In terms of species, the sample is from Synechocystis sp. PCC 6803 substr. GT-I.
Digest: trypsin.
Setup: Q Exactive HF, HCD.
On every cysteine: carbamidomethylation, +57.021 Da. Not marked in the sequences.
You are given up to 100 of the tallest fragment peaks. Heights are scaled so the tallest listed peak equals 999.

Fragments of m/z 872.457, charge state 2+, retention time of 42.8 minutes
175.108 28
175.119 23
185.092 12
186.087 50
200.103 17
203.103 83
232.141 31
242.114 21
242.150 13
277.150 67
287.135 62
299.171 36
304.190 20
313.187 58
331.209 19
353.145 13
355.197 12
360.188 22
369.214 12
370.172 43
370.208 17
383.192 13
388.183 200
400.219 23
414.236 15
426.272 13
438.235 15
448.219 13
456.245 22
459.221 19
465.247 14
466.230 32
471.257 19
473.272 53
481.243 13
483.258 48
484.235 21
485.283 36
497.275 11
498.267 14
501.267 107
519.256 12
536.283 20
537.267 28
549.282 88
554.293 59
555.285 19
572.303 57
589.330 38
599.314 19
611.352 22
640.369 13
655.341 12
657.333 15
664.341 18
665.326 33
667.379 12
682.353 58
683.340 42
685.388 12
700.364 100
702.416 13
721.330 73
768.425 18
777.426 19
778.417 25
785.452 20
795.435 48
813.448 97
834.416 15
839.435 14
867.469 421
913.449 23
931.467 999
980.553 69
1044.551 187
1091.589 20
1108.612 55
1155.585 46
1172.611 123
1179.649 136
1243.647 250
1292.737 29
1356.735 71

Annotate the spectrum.
y1 175.119, y2 232.141, y3 331.209, y5 549.282, y7 721.330, y8 834.416, y9 931.467, y10 1044.551, y11 1172.611, y12 1243.647, y13 1356.735, b2 203.103, b4 388.183, b5 501.267, b6 572.303, b7 700.364, b8 813.448, y5-CH4SO 485.283, y7-CH4SO 657.333, y9-CH4SO 867.469, y9-H2O 913.449, y10-CH4SO 980.553, y11-CH4SO 1108.612, y11-NH3 1155.585, y12-CH4SO 1179.649, y13-CH4SO 1292.737, b2-H2O 185.092, b3-H2O 242.114, b4-H2O 370.172, b5-H2O 483.258, b6-H2O 554.293, b7-H2O 682.353, b7-NH3 683.340, b8-H2O 795.435, a2 175.108, a4 360.188, a5 473.272, a8 785.452, internal-GQ 186.087, internal-AQ 200.103, internal-QI 242.150, internal-TGQ 287.135, internal-GQI 299.171, internal-QIA 313.187, internal-GQIA 370.208, internal-PIGD 383.192, internal-TGQI 400.219, internal-IAQI 426.272

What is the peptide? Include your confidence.
- TTGQIAQIPIGDAM[Oxidation]VGR [high]

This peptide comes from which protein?
ATP synthase subunit alpha (atpA, P27179), residues 91 to 107.

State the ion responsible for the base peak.
Peak m/z 931.467 -> y9: the last 9 residues (PIGDAMVGR), charge 1+.